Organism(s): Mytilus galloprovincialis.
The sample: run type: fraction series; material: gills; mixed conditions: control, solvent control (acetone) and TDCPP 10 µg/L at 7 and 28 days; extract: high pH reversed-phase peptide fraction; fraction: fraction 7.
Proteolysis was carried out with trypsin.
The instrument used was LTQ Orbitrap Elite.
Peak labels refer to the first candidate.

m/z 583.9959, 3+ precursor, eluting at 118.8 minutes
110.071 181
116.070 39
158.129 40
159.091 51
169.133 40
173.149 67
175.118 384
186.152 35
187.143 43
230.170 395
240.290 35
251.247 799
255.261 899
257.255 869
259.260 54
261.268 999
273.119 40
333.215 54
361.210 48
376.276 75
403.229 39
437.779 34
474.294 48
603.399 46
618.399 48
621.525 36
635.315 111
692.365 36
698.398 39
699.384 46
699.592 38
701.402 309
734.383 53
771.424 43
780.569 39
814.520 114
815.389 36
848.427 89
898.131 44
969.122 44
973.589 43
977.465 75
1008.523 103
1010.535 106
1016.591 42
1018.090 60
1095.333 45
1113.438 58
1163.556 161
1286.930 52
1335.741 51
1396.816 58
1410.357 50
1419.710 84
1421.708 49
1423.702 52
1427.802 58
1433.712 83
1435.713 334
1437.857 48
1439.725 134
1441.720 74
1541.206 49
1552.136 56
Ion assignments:
| m/z | ion |
|---|---|
| 159.091 | Imm-W |
| 175.118 | y1 |
| 230.170 | intact tag |
| 273.119 | y2-NH3 |
| 403.229 | y3 |
| 635.315 | y5 |
| 734.383 | y6 |
| 848.427 | y7 |
| 977.465 | y8 |
| 1016.591 | b4 |
| 1163.556 | y9 |
First choice: [TMT6plex]-K[TMT6plex]WENVMTLDR
Conf.: good
Runners-up: none found
Molecular formula: C72[13C]8H130N18[15N]2O21S; Mass error: +0.5 ppm; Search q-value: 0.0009; Source protein: alpha-L-fucosidase (MGAL_10B060485, A0A8B6HR56); Organism: Mytilus galloprovincialis; Neutral mass: 1748.966 Da; Order not shown by the fragments: M6-T7, L8-D9